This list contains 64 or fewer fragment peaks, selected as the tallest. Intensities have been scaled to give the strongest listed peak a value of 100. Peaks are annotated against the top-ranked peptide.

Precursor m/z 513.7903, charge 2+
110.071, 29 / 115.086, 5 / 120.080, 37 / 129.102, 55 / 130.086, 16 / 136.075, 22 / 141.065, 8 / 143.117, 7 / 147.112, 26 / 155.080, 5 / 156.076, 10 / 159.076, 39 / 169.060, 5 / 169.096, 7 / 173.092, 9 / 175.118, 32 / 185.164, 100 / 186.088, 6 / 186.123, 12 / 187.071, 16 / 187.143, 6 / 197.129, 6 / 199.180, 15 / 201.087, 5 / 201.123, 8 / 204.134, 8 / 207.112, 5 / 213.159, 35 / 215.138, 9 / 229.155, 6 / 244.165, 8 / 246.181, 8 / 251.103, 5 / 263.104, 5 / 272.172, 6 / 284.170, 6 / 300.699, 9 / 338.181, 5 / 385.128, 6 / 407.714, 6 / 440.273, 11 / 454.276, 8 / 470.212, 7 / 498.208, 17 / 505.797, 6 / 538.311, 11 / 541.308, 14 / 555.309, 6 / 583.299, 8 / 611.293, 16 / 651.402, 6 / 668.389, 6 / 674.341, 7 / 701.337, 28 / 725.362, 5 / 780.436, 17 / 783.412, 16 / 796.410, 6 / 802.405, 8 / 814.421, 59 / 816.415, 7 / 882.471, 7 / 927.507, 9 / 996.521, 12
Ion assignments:
- imm H, 110.07
- y1-H2O, 129.10
- y1-NH3, 130.09
- y1, 147.11
- a2, 185.16
- y2-H2O, 186.12
- y2, 204.13
- b2, 213.16
- internal SHL, 338.18
- internal C(cam)SH, 385.13
- y7(2+), 407.71
- y4, 454.28
- internal LC(cam)SH, 498.21
- y5, 541.31
- y6, 701.34
- y7-H2O, 796.41
- y7, 814.42
- y8, 927.51
Candidate peptides:
  VILC(cam)SHLGK (prob. 99%)
Elemental formula: C45H79N13O12S
Calculated monoisotopic mass: 1025.5692 Da
Cleavages seen: 7 of 8
Observed mass: 1025.566 Da
Order not shown by the fragments: H6-L7

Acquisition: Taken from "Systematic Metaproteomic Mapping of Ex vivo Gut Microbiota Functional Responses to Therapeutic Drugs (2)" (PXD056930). The sample: organism: human gut metagenome; material: feces (ex vivo cultured gut microbiota). Peptides were produced with trypsin as the protease. The spectra come from Orbitrap Exploris 480, and fragmentation was by HCD.